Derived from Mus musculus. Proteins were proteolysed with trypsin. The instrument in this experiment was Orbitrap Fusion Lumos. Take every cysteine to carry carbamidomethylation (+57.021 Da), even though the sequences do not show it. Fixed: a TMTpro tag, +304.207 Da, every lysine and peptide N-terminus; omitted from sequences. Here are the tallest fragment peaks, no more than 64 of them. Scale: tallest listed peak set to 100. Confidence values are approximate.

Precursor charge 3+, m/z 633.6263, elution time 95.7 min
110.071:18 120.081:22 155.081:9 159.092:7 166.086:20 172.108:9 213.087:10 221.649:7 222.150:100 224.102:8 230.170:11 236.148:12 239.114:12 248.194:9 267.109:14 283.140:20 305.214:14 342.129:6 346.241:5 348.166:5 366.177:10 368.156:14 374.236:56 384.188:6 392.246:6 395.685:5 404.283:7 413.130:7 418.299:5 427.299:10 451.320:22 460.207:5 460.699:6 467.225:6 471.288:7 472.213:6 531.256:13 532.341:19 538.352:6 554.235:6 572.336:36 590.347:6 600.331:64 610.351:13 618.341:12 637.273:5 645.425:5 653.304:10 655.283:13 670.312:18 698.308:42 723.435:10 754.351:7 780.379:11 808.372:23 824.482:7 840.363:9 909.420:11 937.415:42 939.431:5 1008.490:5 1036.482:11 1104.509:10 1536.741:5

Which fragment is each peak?
166.09 (y1 +F), 531.26 (y4 +HEV), 1104.51 (y9), 472.21 (b1 +S(ph)), 698.31 (b3 +PE), 471.29 (b2-H3PO4), 600.33 (b3-H3PO4), 1536.74 (b11-H3PO4), 670.31 (a3), 283.14 (PGQ internal), 348.17 (HEV-H2O internal), 366.18 (HEV internal), 368.16 (THE internal), 384.19 (PGQT internal), 467.23 (THEV internal), 554.24 (WTHE internal), 110.07 (imm(H)), 120.08 (imm(F)), 159.09 (imm(W)), 305.21 (cleaved tag)

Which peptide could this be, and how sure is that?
{"S(ph)PEPGQTWTHEVF": "very high, 99%"}

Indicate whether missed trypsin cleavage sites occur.
No missed cleavages.